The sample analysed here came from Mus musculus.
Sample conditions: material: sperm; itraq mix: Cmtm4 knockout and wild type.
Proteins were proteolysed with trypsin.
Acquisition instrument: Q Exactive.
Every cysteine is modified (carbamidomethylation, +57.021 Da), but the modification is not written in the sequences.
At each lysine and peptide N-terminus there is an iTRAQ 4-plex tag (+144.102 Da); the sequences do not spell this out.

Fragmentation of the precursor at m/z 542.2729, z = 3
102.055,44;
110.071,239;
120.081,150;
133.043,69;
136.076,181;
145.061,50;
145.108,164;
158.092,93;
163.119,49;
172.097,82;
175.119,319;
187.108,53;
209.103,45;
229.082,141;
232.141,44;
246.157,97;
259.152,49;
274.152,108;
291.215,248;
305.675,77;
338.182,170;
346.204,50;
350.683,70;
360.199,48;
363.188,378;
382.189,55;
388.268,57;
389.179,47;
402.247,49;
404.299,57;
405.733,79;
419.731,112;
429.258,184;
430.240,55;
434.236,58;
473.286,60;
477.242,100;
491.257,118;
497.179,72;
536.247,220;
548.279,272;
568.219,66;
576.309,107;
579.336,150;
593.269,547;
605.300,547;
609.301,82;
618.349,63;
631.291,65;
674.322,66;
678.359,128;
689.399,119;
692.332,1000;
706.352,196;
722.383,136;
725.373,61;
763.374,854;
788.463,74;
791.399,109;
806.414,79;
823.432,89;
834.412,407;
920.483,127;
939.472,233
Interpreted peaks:
m/z 102.055: immonium E
m/z 120.081: immonium F
m/z 145.061: SG internal
m/z 145.108: cleaved tag
m/z 158.092: y(1)-NH3
m/z 175.119: y(1)
m/z 187.108: VS internal
m/z 246.157: a(1)
m/z 274.152: b(1)
m/z 434.236: y(4)
m/z 491.257: y(5)
m/z 536.247: b(3)
m/z 548.279: y(6)
m/z 593.269: b(4)
m/z 605.300: y(7)
m/z 674.322: y(8)-H2O
m/z 678.359: a(5)
m/z 692.332: y(8)
m/z 706.352: b(5)
m/z 763.374: b(6)
m/z 791.399: y(9)
m/z 806.414: a(7)
m/z 834.412: b(7)
Peptide call: EFDGIGAVSGGGATSR
Conf.: 99%
Calculated mass: 1623.7974 Da
Cleavages seen: 12 of 15
Taxon: Mus musculus
Precursor neutral mass: 1623.797 Da